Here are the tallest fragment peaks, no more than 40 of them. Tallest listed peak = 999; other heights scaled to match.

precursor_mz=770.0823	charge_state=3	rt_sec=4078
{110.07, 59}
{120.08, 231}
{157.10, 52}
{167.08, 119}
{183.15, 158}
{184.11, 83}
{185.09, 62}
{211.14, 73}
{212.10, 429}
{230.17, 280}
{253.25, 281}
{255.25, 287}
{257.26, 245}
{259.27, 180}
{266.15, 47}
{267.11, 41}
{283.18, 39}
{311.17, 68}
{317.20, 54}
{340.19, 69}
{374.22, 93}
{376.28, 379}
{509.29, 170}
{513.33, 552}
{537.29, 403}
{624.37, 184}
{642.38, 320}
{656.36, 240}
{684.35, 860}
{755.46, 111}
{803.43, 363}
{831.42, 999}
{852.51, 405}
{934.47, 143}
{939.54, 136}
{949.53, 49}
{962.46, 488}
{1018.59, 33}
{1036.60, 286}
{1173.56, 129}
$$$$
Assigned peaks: 110.07 [immonium H], 120.08 [immonium F], 157.10 [int(PS-CO)], 167.08 [int(PS-H2O)], 183.15 [int(PI-CO)], 184.11 [int(PN-CO)], 185.09 [int(PS)], 211.14 [int(PI)], 212.10 [int(PN)], 230.17 [intact tag], 267.11 [int(EH)], 311.17 [int(PNV)], 317.20 [b1], 340.19 [int(PIE)], 374.22 [b2], 376.28 [y1], 509.29 [a3], 513.33 [y2], 537.29 [b3], 624.37 [y3-H2O], 642.38 [y3], 656.36 [a4], 684.35 [b4], 755.46 [y4], 803.43 [a5], 831.42 [b5], 852.51 [y5], 934.47 [a6], 939.54 [y6], 962.46 [b6], 1018.59 [y7-H2O], 1036.60 [y7], 1173.56 [b8]
ID: (+229.16)-SGYFFMPNVPSPIEHK(+229.16) - 99%
PTMs: a TMT 6/10/11-plex tag on the N-terminus and a TMT 6/10/11-plex tag on K16 | Mass error: +5.3 ppm | Share of listed intensity explained: 88% | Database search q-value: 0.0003 | Protein match: Oil body-associated protein 1A (KIW84_052913, A0A9D4WRN6)

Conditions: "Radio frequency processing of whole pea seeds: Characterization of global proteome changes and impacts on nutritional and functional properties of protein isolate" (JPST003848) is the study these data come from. The origin of the sample is Lathyrus oleraceus subsp. oleraceus. Experimental condition: material: seed protein isolate. Proteins were cut into peptides with trypsin. The experiment used Q Exactive as its mass spectrometer.